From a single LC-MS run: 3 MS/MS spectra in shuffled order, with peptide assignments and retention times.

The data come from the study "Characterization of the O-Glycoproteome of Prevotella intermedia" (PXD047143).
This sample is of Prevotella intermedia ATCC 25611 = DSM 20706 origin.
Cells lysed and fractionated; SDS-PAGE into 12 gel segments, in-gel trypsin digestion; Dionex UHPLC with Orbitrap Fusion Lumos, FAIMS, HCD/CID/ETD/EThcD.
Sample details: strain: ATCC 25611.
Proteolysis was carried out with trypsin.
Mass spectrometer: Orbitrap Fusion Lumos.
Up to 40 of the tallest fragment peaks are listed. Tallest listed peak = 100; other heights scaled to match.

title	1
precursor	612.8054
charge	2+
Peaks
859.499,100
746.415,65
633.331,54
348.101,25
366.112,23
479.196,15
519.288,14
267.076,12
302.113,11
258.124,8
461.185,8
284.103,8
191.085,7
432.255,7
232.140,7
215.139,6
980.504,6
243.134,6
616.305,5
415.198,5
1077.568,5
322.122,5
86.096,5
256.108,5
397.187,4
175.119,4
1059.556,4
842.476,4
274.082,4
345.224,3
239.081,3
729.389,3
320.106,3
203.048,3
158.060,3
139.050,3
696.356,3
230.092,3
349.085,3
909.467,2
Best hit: M(+15.99)W(+31.99)LINSSIGR
Match confidence: good
Assignments: 859.499 [y8]; 746.415 [y7]; 633.331 [y6]; 348.101 [b2-H2O]; 366.112 [b2]; 479.196 [b3]; 519.288 [y5]; 302.113 [b2-CH4SO]; 461.185 [b3-H2O]; 432.255 [y4]; 232.140 [y2]; 616.305 [y6-NH3]; 415.198 [b3-CH4SO]; 1077.568 [y9]; 86.096 [immonium L/I]; 175.119 [y1]; 1059.556 [y9-H2O]; 842.476 [y8-NH3]; 345.224 [y3]; 729.389 [y7-NH3]
tR = 32.7 min

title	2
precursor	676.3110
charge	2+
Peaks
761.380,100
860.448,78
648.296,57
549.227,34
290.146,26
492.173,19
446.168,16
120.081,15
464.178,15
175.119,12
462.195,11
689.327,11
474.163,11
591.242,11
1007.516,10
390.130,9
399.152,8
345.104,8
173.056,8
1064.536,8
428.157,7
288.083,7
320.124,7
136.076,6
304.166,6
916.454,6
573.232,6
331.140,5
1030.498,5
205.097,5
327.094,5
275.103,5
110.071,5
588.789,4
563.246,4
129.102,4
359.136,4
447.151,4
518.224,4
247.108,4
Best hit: DGN(+0.98)GFVIVSGDDR
Match confidence: firm
Assignments: 761.380 [y7]; 860.448 [y8]; 648.296 [y6]; 549.227 [y5]; 290.146 [y2]; 492.173 [b5]; 120.081 [immonium F]; 464.178 [a5]; 175.119 [y1]; 462.195 [y4]; 474.163 [b5-H2O]; 591.242 [b6]; 1007.516 [y9]; 345.104 [b4]; 173.056 [b2]; 1064.536 [y10]; 288.083 [b3]; 320.124 [int(N(+0.98)GF)]; 304.166 [int(GFV)]; 573.232 [b6-H2O]; 205.097 [int(GF)]; 327.094 [b4-H2O]; 563.246 [a6]
tR = 39.2 min

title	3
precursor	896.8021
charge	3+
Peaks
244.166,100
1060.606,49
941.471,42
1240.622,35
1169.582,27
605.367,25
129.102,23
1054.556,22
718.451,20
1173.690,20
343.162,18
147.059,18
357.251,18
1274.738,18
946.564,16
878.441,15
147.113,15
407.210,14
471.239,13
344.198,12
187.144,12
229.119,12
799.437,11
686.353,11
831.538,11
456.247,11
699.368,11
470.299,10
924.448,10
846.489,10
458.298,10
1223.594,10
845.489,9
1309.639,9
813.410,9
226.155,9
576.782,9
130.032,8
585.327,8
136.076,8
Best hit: KLDLDNNQLDAC(+71.04)TINDILFTIPK
Match confidence: good
Assignments: 244.166 [y2]; 1060.606 [y9]; 941.471 [b8]; 1240.622 [b11]; 1169.582 [b10]; 605.367 [y5]; 129.102 [y1-H2O]; 1054.556 [b9]; 718.451 [y6]; 1173.690 [y10]; 343.162 [int(LDN)]; 357.251 [y3]; 1274.738 [y11]; 946.564 [y8]; 147.113 [y1]; 407.210 [b7 2+]; 471.239 [b8 2+]; 229.119 [int(LD)]; 831.538 [y7]; 456.247 [int(INDI)]; 699.368 [b6]; 470.299 [b4]; 924.448 [b8-NH3]; 458.298 [y4]; 1223.594 [b11-NH3]; 813.410 [b7]; 226.155 [y2-H2O]; 576.782 [b10-NH3 2+]; 585.327 [b5]
tR = 54.5 min